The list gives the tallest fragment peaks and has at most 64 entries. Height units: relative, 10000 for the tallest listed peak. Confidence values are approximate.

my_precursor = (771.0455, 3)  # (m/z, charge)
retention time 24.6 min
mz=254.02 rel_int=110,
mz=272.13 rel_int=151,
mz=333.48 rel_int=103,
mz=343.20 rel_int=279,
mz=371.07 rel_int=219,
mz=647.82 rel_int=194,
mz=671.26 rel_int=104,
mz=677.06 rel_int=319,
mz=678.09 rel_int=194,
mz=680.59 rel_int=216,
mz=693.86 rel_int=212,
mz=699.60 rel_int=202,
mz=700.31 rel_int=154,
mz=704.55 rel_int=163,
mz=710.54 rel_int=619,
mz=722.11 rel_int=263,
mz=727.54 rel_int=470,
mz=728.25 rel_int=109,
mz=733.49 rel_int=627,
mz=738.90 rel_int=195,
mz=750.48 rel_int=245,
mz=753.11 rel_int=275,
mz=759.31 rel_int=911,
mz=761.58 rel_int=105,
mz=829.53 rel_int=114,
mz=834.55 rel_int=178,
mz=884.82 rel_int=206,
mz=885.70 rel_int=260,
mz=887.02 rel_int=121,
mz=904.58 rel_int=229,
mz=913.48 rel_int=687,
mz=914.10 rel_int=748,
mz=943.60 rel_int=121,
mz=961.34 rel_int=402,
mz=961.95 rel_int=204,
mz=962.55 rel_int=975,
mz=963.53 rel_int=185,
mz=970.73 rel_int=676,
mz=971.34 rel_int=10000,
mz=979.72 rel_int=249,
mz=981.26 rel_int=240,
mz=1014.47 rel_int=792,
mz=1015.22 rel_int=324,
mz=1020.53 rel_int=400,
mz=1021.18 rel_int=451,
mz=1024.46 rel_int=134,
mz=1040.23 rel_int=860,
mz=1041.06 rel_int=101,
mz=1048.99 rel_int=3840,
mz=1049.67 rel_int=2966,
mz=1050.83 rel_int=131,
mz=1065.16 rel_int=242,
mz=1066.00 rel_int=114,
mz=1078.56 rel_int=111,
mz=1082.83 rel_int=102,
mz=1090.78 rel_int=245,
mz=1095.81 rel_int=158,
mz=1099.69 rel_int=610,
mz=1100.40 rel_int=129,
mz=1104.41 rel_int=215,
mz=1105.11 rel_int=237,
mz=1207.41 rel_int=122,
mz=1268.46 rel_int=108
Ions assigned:
a4: 343.20
b4: 371.07
y12(2+): 677.06
y21(3+): 733.49
b8: 759.31
y16(2+): 884.82
y17-H2O(2+): 904.58
y17(2+): 913.48
y18-H2O(2+): 961.95
y18(2+): 971.34
y19(2+): 1020.53
y20-H2O(2+): 1040.23
y20(2+): 1048.99
y21(2+): 1099.69
Matches:
  ITGVN(deam)GTDVTAYHSINNAATYK 95%
PTMs: deamidation on N5 | Precursor error: +0.8 ppm | Bonds covered: 8 of 21 | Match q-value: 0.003 | Protein's organism: Acetobacterium wieringae | Stretches of unproven order: T7-D8, V9-T10, A11-K22

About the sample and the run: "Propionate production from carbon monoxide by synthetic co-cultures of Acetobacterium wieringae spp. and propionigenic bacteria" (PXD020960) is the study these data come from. The study covers Acetobacterium wieringae and Anaerotignum neopropionicum DSM 3847. Experimental condition: strain: Acetobacterium wieringae strain JM + Anaerotignum neopropionicum DSM 3847; material: cell pellet; treatment: carbon monoxide with 20 mM acetate; medium: basal medium with 1 mM formate, 0.1 g/L yeast extract, 20 mM acetate, CO/N2/CO2 (50:30:20) headspace; time: day 4; extract: SDS lysate, in-gel trypsin digest; fraction: gel slice 1. Protease used: trypsin. Setup: LTQ Orbitrap, CID. Fragment masses are of low resolution, good to about 0.5 m/z.